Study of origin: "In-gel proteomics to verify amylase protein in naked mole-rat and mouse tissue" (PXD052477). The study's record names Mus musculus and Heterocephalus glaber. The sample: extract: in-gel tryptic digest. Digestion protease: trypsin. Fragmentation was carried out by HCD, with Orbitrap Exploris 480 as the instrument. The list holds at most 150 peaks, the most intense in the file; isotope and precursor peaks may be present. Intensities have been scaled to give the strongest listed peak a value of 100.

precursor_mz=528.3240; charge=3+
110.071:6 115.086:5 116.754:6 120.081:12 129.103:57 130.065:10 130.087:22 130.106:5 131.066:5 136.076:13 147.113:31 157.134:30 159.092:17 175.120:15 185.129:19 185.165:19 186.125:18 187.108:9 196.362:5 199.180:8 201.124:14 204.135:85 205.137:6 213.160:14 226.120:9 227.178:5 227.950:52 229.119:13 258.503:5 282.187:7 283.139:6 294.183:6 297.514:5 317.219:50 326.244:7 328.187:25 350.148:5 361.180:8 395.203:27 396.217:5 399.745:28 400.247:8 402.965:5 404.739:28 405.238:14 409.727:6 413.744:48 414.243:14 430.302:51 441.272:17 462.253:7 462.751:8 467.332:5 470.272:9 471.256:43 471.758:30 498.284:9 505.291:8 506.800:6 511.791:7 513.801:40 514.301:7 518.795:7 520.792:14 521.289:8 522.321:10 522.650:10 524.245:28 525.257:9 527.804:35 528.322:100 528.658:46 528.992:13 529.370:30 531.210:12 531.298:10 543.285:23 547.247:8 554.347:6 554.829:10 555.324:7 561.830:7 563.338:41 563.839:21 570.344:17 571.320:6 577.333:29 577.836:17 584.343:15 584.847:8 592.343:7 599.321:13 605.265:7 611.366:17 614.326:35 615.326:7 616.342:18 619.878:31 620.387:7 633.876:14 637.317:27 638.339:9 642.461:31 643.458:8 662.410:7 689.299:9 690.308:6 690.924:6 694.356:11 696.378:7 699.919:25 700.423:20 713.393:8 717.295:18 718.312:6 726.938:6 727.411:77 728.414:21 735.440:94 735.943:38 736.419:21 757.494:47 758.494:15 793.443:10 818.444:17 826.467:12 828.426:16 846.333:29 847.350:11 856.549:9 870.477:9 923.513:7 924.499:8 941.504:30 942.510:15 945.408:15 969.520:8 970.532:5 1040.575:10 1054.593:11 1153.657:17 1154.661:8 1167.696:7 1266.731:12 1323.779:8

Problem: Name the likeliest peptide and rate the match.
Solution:
  LAEREKVDLVLLGK (near certain, 99%)

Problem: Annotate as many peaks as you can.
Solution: y1 (147.11); y2 (204.14); y3 (317.22); y4 (430.30); y6 (642.46); y7 (757.49); y8 (856.55); y12++ (699.92); y13++ (735.44); b2 (185.13); b4 (470.27); b5 (599.32); b6 (727.41); b7 (826.47); b7++ (413.74); b8 (941.50); b8++ (471.26); b9 (1054.59); b10 (1153.66); b10++ (577.33); b11 (1266.73); b11++ (633.88); y1-H2O (129.10); y1-NH3 (130.09); y2-H2O (186.13); y2-NH3 (187.11); y12-H2O++ (690.92); y13-NH3++ (726.94); b7-H2O++ (404.74); b8-H2O++ (462.25); b8-NH3++ (462.75); b9-H2O++ (518.80); a2 (157.13); a5 (571.32); precursor-H2O+++ (522.32); precursor+++ (528.32); internal LV-CO (185.17); internal LL-CO (199.18); internal DL-CO (201.12); internal LV (213.16); internal LL (227.18); internal DL (229.12); internal LVL (326.24); internal VDL (328.19); internal REK (414.24); internal DLVL (441.27); internal EREK (543.29); y1-H2O 13C (130.11); y2 13C (205.14); b7-H2O++ 13C (405.24); b8++ 13C (471.76); precursor-H2O+++ 13C (522.65); precursor+++ 13C (528.66); precursor+++ 13C2 (528.99); b10++ 13C (577.84); y12++ 13C (700.42); b6 13C (728.41); y13++ 13C (735.94); y7 13C (758.49); b8 13C (942.51); b10 13C (1154.66)

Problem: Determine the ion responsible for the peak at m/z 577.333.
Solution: Assignment for m/z 577.333: b10++, i.e. the first 10 residues (LAEREKVDLV), charge 2+.